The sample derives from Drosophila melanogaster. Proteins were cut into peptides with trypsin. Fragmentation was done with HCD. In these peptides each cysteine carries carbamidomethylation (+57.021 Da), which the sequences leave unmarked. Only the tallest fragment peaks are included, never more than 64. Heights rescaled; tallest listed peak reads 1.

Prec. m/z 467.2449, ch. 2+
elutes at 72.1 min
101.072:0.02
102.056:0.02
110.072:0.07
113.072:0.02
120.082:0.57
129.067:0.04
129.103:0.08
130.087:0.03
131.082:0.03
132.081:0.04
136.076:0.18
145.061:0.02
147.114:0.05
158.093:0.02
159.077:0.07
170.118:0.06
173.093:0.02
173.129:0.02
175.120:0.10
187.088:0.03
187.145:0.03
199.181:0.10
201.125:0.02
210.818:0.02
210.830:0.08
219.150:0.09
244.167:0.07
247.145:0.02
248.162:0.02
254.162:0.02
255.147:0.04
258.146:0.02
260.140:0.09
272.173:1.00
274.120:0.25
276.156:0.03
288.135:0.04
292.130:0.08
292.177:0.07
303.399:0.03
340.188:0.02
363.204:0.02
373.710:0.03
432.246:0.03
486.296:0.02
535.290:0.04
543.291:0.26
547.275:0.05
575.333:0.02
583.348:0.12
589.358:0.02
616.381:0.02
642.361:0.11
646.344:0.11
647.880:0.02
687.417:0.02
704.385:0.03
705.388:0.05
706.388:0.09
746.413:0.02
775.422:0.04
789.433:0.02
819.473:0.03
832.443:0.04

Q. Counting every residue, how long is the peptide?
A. Residues: 9.

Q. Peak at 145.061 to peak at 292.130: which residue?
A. Subtraction gives 147.069, which matches the residue mass of phenylalanine (F) (147.068).

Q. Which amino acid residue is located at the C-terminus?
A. R, arginine.

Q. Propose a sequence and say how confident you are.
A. GSFVGVDPR (firm)

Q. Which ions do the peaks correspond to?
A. 120.08 (F immonium) | 145.06 (b2) | 158.09 (y1-NH3) | 175.12 (y1) | 219.15 (internal-FV-CO) | 247.15 (internal-FV) | 254.16 (y2-H2O) | 255.15 (y2-NH3) | 272.17 (y2) | 274.12 (b3-H2O) | 292.13 (b3) | 543.29 (y5) | 642.36 (y6) | 789.43 (y7)

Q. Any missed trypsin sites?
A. No, none.

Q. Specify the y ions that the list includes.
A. y1, y2, y5, y6 and y7.

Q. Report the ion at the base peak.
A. The annotation at m/z 272.173 is y2, which stands for the last 2 residues (PR), charge 1+.

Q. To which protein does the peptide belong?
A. Xaa-Pro aminopeptidase ApepP (ApepP, Q9VJG0), residues 114 to 122.